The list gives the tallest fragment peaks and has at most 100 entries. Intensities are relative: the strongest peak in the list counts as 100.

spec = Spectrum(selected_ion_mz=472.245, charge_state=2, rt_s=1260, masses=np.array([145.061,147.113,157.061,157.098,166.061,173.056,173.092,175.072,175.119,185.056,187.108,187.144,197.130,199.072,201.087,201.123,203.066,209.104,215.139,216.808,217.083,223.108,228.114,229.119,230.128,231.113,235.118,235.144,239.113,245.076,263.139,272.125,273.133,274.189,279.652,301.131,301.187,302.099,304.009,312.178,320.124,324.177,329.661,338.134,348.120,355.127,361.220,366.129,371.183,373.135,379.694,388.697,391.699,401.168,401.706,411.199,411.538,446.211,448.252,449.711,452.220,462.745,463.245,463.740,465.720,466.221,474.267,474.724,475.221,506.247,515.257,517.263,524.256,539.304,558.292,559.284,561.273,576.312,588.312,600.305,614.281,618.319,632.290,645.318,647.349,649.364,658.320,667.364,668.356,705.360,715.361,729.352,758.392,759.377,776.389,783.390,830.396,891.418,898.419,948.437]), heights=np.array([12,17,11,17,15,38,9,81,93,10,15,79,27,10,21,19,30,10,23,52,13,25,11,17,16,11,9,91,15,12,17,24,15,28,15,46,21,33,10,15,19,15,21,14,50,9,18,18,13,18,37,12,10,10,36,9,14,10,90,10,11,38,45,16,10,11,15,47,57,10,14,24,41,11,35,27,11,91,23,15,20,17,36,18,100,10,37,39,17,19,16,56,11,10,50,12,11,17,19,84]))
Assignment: LTAPEEQR
ID confidence: 0.95
Mods: none
Calculated monoisotopic mass: 942.4771 Da
Explained intensity: 15%
Cleavages seen: 4 of 7
Taxon: Bos taurus
Observed mass: 942.475 Da
Peak assignments:
y1: 175.119
a2: 187.144
b2-H2O: 197.130
b2: 215.139
y5^2: 329.661
prec-H2O^2: 463.245
y5: 658.320
y6: 729.352
y7: 830.396

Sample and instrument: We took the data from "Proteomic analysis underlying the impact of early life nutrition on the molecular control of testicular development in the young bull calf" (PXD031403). The sample was prepared from Bos taurus. Experimental condition: material: testes parenchyma. Digested with trypsin. Instrument: Q Exactive; fragmentation: HCD.